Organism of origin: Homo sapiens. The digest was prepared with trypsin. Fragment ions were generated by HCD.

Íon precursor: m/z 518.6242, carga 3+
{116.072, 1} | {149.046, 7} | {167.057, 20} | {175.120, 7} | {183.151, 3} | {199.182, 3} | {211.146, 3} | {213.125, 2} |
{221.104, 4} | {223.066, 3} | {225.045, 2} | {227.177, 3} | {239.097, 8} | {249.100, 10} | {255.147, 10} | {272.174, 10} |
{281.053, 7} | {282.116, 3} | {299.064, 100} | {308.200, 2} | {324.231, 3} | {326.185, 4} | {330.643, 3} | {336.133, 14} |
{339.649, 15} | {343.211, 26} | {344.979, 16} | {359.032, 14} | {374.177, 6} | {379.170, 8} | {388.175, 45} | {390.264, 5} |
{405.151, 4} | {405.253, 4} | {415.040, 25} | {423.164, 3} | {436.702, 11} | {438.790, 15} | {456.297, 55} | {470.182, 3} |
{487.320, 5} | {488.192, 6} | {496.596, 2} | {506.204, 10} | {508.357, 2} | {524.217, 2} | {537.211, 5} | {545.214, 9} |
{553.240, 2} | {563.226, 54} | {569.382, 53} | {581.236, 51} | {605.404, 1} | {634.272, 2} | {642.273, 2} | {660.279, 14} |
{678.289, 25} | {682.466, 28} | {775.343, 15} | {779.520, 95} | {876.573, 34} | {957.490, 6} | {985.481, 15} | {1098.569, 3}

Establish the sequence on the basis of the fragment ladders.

The precursor m/z of 518.6242 at charge 3+ translates to a neutral mass of 1552.851 Da.

y ladder as read from the C-terminus, with water plus a proton (19.018) as the base:
y1 175.120: +156.102 = R
y2 272.174: +97.054 = P
y3 343.211: +71.037 = A
y4 456.297: +113.086 = L/I
y5 569.382: +113.085 = L/I
y6 682.466: +113.084 = L/I
y7 779.520: +97.054 = P
y8 876.573: +97.053 = P
MH+ - last y ion: 677.29 = an unresolved gap

b fragments, read from the N-terminus, starting with one proton (1.007):
b2 249.100: +248.093 = a mass that would fit M(+15.99) + T
b3 336.133: +87.033 = S
b4 423.164: +87.031 = S
b5 524.217: +101.053 = T
b6 581.236: +57.019 = G
b7 678.289: +97.053 = P
b8 775.343: +97.054 = P
b10 985.481: +210.138 = a mass that would fit L/I + P
b11 1098.569: +113.088 = L/I

That gives [248.093 Da]SSTGPPPLLLAPR; these steps do not settle the rest. Any L could be I.

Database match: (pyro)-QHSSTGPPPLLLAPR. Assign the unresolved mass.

248.093: (pyro)-QH, 248.091 by calculation
Calculated mass 1552.836 Da; observed 1552.851 Da.

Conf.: near certain
Explained peaks: y1 175.120 | internal PL-CO 183.151 | internal LL-CO 199.182 | internal PL 211.146 | a2 221.104 | internal LL 227.177 | b2 249.100 | y2-NH3 255.147 | y2 272.174 | b6-H2O^2+ 282.116 | internal PPL 308.200 | internal PLL 324.231 | y3-NH3 326.185 | b7-H2O^2+ 330.643 | b3 336.133 | b7^2+ 339.649 | y3 343.211 | b8-H2O^2+ 379.170 | b8^2+ 388.175 | y7^2+ 390.264 | b4-H2O 405.151 | internal PPPL 405.253 | b4 423.164 | b9^2+ 436.702 | y8^2+ 438.790 | y4 456.297 | y9^2+ 487.320 | b5-H2O 506.204 | internal PLLLA 508.357 | b5 524.217 | a6 553.240 | b6-H2O 563.226 | y5 569.382 | b6 581.236 | internal PPLLLA 605.404 | b7-H2O 660.279 | b7 678.289 | y6 682.466 | b8 775.343 | y7 779.520 | y8 876.573 | a10 957.490 | b10 985.481 | b11 1098.569